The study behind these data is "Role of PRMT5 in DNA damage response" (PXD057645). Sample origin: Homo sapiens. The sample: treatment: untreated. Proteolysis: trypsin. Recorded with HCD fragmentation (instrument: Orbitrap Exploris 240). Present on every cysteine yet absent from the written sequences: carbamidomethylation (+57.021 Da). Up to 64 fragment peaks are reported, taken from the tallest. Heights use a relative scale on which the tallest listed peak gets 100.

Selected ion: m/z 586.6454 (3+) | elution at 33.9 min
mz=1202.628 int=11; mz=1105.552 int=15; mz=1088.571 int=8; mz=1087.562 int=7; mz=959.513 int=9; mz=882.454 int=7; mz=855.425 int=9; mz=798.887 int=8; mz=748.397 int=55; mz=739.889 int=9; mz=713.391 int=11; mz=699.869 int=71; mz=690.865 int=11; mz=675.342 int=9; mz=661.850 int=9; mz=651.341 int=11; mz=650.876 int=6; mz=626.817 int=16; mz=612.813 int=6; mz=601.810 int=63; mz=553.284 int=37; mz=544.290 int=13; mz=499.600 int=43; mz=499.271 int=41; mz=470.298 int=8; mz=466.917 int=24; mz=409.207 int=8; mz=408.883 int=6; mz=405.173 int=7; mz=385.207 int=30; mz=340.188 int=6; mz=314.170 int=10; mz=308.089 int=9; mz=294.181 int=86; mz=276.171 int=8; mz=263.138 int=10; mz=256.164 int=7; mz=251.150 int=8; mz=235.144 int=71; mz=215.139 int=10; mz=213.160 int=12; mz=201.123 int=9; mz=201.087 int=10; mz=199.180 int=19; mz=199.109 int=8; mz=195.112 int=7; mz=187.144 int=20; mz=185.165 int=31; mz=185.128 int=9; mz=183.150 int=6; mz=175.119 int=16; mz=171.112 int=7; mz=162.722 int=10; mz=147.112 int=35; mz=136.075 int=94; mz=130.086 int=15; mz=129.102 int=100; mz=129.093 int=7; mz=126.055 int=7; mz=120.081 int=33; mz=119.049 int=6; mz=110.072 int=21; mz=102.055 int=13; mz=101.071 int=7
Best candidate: YVPPEGRPPKLDDFK [near certain]
Molecular formula: C82H124N20O23 | Explained intensity: 52% | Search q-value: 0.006 | Neutral mass: 1756.914 Da
Matched peaks: 147.112 -> y_1, 294.181 -> y_2, 409.207 -> y_3, 959.513 -> y_8, 651.341 -> y_11(2+), 699.869 -> y_12(2+), 466.917 -> y_12(3+), 748.397 -> y_13(2+), 263.138 -> b_2, 129.102 -> y_1-H2O, 130.086 -> y_1-NH3, 276.171 -> y_2-H2O, 690.865 -> y_12-H2O(2+), 739.889 -> y_13-NH3(2+), 235.144 -> a_2, 195.112 -> internal-PP, 102.055 -> Imm-E, 120.081 -> Imm-F, 136.075 -> Imm-Y